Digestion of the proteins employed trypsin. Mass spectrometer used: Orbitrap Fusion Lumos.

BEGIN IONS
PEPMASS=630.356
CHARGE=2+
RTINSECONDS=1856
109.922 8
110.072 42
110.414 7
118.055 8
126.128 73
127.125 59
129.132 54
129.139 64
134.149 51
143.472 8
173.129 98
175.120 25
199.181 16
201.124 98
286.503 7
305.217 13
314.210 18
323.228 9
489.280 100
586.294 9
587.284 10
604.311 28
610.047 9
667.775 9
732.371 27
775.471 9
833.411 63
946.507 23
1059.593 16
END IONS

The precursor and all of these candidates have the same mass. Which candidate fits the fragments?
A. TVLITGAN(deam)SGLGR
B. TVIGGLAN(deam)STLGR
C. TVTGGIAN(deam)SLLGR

A, sequence TVLITGAN(deam)SGLGR. Matching the b and y ions to the spectrum gives 9 for A, 5 for B and 3 for C.

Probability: 0.98
Labelled peaks: 173.129 is a2 | 175.120 is y1 | 201.124 is b2 | 314.210 is b3 | 489.280 is y5 | 586.294 is y6-H2O | 587.284 is y6-NH3 | 604.311 is y6 | 732.371 is y8 | 833.411 is y9 | 946.507 is y10 | 1059.593 is y11